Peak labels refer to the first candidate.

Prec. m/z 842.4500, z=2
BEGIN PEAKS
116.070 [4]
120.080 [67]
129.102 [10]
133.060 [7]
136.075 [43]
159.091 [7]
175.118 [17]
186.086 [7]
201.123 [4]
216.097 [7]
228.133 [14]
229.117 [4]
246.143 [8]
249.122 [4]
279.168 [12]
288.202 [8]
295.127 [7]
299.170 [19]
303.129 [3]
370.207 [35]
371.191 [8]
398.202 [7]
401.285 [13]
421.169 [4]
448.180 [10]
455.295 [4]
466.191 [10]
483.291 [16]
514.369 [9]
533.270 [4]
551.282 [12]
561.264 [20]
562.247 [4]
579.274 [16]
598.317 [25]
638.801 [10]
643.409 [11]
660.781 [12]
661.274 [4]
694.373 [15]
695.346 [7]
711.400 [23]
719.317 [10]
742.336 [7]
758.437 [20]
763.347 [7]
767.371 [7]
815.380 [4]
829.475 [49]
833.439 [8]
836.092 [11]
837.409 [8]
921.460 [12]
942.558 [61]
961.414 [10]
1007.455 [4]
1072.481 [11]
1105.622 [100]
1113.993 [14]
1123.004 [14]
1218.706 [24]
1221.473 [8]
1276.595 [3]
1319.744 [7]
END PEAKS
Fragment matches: 1105.622 [y9], 942.558 [y8], 829.475 [y7], 136.075 [immonium Y], 1218.706 [y10], 758.437 [y6], 561.264 [b5-H2O], 175.118 [y1], 579.274 [b5], 401.285 [y3], 551.282 [a5], 643.409 [y5], 448.180 [b4-H2O], 466.191 [b4], 514.369 [y4], 837.409 [b7-H2O], 833.439 [p-H2O++], 288.202 [y2], 216.097 [internal NT], 742.336 [b6], 1319.744 [y11], 562.247 [b5-NH3], 303.129 [internal SNT]
Best candidate: YSNTLYLADEIIIR (near certain)
PTMs: none; Elemental formula: C77H122N18O24; Theoretical neutral mass: 1682.8879 Da; Precursor mass error: -1.5 ppm; From protein: Uromodulin (UMOD, P07911); Location: 402-415; Taxon: Homo sapiens

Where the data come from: The biological source of the sample is Homo sapiens. The experiment used HCD for fragmentation.